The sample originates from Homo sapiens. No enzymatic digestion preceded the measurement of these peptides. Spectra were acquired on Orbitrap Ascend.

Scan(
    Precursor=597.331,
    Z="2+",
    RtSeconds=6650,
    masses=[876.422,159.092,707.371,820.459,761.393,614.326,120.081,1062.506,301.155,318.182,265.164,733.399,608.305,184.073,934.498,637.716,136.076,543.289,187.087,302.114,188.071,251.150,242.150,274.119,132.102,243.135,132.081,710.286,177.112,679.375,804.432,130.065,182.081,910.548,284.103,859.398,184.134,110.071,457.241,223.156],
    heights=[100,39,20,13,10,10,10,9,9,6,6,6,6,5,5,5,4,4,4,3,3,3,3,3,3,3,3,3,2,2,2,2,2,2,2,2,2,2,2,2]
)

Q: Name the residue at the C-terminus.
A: It is leucine or isoleucine (L/I).

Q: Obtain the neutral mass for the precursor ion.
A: (m/z − 1.00728) × 2 = 1192.647 Da.

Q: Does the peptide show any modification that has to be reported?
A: No, nothing to report.

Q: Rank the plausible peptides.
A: HLIEDVLNQL
Reliability: secure, 99%

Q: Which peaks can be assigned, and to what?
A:
mz,ion
110.071,Imm-H
132.102,y1
223.156,a2
242.150,y2-H2O
243.135,y2-NH3
251.150,b2
608.305,b5
679.375,a6
707.371,b6
820.459,b7
934.498,b8

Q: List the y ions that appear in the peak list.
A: y1.

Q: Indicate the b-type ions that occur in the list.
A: b2, b5, b6, b7 and b8.

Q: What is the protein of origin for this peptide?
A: E3 ISG15--protein ligase HERC5 (HERC5, Q9UII4), residues 689 to 698.

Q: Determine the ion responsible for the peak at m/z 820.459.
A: Ion b7 is the peak at m/z 820.459: the first 7 residues (HLIEDVL), charge 1+.